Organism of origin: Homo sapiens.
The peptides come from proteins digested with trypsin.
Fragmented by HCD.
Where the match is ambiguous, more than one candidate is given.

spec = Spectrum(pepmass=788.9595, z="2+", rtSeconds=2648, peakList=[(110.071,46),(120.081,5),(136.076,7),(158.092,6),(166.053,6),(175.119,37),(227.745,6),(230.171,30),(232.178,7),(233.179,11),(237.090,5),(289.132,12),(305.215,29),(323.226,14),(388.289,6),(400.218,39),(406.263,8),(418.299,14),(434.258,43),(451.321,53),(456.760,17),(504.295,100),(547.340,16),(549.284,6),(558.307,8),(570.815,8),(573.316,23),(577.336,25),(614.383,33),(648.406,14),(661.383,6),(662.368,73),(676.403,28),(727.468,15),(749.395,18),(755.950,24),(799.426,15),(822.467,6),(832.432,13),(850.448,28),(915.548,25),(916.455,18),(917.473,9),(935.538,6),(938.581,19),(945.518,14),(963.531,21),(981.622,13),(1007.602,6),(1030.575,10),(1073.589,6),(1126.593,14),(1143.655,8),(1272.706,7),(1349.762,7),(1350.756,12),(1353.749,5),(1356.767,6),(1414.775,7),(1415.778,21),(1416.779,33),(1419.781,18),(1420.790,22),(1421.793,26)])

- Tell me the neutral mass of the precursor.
  1575.904 Da, from (m/z − 1.00728) × 2.

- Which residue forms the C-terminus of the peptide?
  That is lysine (K).

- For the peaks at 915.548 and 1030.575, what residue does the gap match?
  For a gap of 115.027, the match is aspartate (D), with residue mass 115.027.

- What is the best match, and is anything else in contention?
  (+304.21)-EIDSTLYK(+304.21)
Probability: 99%
Competing matches: n/a

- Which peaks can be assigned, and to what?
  [(136.076, "imm(Y)"), (305.215, "tag ion"), (406.263, "a1"), (434.258, "b1"), (451.321, "y1"), (547.340, "b2"), (614.383, "y2"), (662.368, "b3"), (727.468, "y3"), (749.395, "b4"), (832.432, "b5-H2O"), (850.448, "b5"), (915.548, "y5"), (935.538, "a6"), (945.518, "b6-H2O"), (963.531, "b6"), (1030.575, "y6"), (1126.593, "b7"), (1143.655, "y7")]